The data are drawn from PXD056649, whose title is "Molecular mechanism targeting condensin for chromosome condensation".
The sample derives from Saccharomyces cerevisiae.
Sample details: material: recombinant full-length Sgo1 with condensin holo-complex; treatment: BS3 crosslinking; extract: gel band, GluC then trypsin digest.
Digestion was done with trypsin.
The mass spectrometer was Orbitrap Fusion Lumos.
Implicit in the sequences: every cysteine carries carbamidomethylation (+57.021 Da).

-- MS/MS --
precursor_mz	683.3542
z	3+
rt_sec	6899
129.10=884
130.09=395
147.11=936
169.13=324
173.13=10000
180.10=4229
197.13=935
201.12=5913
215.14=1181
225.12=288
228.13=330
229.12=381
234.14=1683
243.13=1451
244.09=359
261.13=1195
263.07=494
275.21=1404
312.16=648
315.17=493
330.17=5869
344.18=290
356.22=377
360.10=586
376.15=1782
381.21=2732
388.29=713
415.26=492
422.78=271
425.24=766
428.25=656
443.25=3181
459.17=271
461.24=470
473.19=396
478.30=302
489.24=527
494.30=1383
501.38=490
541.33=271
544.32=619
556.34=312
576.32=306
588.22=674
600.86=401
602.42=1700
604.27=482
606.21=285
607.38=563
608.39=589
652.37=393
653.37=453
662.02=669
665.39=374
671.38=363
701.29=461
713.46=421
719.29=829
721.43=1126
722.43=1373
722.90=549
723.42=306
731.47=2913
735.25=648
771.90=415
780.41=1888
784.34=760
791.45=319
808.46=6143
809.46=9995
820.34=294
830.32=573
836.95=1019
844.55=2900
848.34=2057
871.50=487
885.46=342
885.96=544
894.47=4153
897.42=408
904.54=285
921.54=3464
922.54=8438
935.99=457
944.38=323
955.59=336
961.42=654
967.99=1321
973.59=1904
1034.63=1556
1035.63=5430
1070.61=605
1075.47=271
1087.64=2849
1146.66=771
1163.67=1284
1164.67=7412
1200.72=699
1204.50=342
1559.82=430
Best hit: LM[Oxidation]DIDDELNELETLIKK [99%]
Modified residues: oxidation on M2
Theoretical neutral mass: 2047.0395 Da
Share of listed intensity explained: 33%
Backbone bonds with an ion: 16 of 16
Protein: Structural maintenance of chromosomes protein 2 (SMC2, P38989)
Location: 884-900
Order taken from the database: none
Peaks accounted for: 147.11 (y1); 275.21 (y2); 388.29 (y3); 501.38 (y4); 602.42 (y5); 731.47 (y6); 844.55 (y7); 422.78 (y7^2); 973.59 (y8); 1087.64 (y9); 544.32 (y9^2); 1200.72 (y10); 600.86 (y10^2); 665.39 (y11^2); 722.90 (y12^2); 1559.82 (y13); 780.41 (y13^2); 836.95 (y14^2); 894.47 (y15^2); 967.99 (y16^2); 261.13 (b2); 376.15 (b3); 489.24 (b4); 604.27 (b5); 719.29 (b6); 848.34 (b7); 961.42 (b8); 1075.47 (b9); 1204.50 (b10); 129.10 (y1-18); 130.09 (y1-17); 713.46 (y6-18); 955.59 (y8-18); 478.30 (y8-18^2); 1070.61 (y9-17); 771.90 (y13-17^2); 885.46 (y15-18^2); 885.96 (y15-17^2); 935.99 (y16-64^2); 197.13 (b2-64); 312.16 (b3-64); 425.24 (b4-64); 784.34 (b7-64); 830.32 (b7-18); 897.42 (b8-64); 461.24 (a4); 820.34 (a7); 662.02 (p-64^3); 344.18 (LET internal); 360.10 (DDE internal); 459.17 (DIDD internal); 473.19 (IDDE internal)